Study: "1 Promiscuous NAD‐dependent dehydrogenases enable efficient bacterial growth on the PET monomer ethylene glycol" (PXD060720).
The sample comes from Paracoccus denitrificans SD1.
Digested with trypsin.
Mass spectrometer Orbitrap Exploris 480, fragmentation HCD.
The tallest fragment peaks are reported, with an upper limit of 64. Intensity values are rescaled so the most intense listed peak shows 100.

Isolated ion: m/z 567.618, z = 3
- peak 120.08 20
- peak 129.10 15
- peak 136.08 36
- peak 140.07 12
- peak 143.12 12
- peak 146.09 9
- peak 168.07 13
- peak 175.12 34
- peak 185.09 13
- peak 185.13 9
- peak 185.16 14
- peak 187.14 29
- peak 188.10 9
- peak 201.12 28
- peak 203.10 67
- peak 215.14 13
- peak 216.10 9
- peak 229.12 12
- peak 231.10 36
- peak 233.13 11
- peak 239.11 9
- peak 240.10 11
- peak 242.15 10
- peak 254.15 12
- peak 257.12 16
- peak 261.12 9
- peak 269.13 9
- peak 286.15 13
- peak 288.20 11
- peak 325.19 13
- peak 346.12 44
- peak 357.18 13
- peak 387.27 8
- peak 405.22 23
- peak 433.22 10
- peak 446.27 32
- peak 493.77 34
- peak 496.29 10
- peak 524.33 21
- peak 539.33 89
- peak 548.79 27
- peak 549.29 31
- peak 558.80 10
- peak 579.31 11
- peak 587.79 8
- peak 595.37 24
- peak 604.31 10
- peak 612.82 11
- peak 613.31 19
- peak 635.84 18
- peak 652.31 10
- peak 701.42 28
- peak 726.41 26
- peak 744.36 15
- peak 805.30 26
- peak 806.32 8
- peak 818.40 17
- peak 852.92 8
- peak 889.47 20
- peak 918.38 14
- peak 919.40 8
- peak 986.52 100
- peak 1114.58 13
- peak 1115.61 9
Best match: TEDLQQPYMAHVLR (confidence 99%)
Modifications: none; Explained intensity: 49%; Backbone bonds with an ion: 11 of 13; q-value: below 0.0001; Source protein: HTH-type transcriptional regulator MetR (Pden_2318, A1B4G5); Residues: 276-289; Residues whose order the peaks leave open: T1-E2, L4-Q5
Peak annotations: 136.08 = imm Y | 175.12 = y1 | 201.12 = int(DL-CO) | 203.10 = a2 | 229.12 = int(DL) | 231.10 = b2 | 233.13 = int(PY-CO) | 242.15 = int(LQ) | 257.12 = int(QQ) | 261.12 = int(PY) | 288.20 = y2 | 346.12 = b3 | 357.18 = int(DLQ) | 387.27 = y3 | 493.77 = y8²⁺ | 524.33 = y4 | 549.29 = y9-NH3²⁺ | 595.37 = y5 | 613.31 = y10-NH3²⁺ | 726.41 = y6 | 889.47 = y7 | 986.52 = y8 | 1114.58 = y9